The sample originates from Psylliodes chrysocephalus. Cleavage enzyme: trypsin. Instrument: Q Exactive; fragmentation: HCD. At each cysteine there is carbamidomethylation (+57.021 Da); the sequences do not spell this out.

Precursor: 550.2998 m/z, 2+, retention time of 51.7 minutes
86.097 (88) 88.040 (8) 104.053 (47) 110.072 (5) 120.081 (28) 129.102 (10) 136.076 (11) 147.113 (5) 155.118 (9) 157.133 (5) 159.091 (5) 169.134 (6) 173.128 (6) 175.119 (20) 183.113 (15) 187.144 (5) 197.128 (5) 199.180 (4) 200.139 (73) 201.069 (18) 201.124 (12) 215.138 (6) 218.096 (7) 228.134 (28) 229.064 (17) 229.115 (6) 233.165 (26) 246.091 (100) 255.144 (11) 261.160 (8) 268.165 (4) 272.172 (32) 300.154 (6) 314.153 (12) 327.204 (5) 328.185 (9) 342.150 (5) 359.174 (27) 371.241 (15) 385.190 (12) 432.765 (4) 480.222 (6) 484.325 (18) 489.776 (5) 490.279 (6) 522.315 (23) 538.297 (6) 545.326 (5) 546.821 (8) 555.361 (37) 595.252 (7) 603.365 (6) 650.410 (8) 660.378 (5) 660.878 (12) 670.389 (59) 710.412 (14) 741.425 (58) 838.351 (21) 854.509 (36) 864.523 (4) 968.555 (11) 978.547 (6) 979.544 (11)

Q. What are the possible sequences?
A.
  MNLADALVPR - very strong

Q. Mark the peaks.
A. 86.097: imm(L/I), 88.040: imm(D), 104.053: imm(M), 169.134: VP-CO internal, 175.119: y(1), 197.128: VP internal, 218.096: a(2), 229.064: b(2)-NH3, 246.091: b(2), 255.144: y(2)-NH3, 272.172: y(2), 300.154: LAD internal, 342.150: b(3)-NH3, 359.174: b(3), 371.241: y(3), 484.325: y(4), 555.361: y(5), 670.389: y(6), 741.425: y(7), 854.509: y(8), 968.555: y(9)
Probable co-eluting peptide: NLVDLIDNVKPHIR (3+, m/z 549.32): 228.134: b(2), 327.204: b(3), 522.315: y(4), 650.410: y(5), 978.547: y(8)